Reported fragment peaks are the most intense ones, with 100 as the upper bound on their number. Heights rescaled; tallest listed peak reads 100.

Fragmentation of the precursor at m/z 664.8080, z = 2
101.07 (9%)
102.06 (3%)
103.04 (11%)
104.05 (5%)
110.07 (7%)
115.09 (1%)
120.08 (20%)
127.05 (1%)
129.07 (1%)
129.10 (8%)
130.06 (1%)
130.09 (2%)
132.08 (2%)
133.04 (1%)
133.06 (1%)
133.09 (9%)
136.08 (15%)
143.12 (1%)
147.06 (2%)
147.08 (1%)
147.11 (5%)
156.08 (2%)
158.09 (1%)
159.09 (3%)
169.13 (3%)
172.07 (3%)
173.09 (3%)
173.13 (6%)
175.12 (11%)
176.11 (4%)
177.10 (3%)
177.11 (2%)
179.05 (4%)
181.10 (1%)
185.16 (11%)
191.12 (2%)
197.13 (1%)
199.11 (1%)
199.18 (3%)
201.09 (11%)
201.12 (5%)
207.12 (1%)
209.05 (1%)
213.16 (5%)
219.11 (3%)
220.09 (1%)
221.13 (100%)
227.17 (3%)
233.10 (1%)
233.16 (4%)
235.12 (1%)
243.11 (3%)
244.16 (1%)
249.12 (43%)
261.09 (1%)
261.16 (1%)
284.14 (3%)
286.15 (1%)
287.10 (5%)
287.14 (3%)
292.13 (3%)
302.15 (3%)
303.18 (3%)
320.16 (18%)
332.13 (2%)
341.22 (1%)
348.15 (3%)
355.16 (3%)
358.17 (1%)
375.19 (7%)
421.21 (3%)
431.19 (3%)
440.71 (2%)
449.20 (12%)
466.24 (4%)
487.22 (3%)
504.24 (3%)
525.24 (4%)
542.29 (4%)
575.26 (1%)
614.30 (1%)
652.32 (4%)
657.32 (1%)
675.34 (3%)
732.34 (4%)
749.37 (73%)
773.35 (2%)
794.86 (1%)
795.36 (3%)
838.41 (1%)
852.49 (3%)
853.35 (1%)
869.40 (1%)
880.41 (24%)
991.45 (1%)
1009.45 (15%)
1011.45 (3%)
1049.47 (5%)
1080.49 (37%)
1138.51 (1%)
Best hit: TFAEMPWYQR
How sure: 99%
Mods: none; Calculated mass: 1327.6019 Da; Mass error: -0.4 ppm; Explained intensity: 72%; Bonds covered: 8 of 9; Species: Homo sapiens; Precursor neutral mass: 1327.601 Da
Fragment assignments: 175.12 -> y1+ | 303.18 -> y2+ | 466.24 -> y3+ | 652.32 -> y4+ | 749.37 -> y5+ | 375.19 -> y5++ | 880.41 -> y6+ | 440.71 -> y6++ | 1009.45 -> y7+ | 1080.49 -> y8+ | 249.12 -> b2+ | 320.16 -> b3+ | 449.20 -> b4+ | 158.09 -> y1-NH3+ | 286.15 -> y2-NH3+ | 732.34 -> y5-NH3+ | 991.45 -> y7-H2O+ | 302.15 -> b3-H2O+ | 431.19 -> b4-H2O+ | 221.13 -> a2+ | 421.21 -> a4+ | 173.09 -> internal AE-CO | 191.12 -> internal FA-CO | 201.09 -> internal AE | 219.11 -> internal FA | 233.10 -> internal EM-CO | 261.09 -> internal EM | 284.14 -> internal PW | 292.13 -> internal YQ | 332.13 -> internal AEM | 348.15 -> internal FAE | 575.26 -> internal PWYQ | 101.07 -> immonium Q | 102.06 -> immonium E | 104.05 -> immonium M | 120.08 -> immonium F | 136.08 -> immonium Y | 159.09 -> immonium W

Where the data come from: The analysed material came from Homo sapiens. Recorded for this sample: strain: K562; treatment: none (nuclear proteome); extract: nuclear extract, FASP digest; method: label-free, SAX fractionation; fraction: SAX pH 8. Note that fragmentation was by HCD.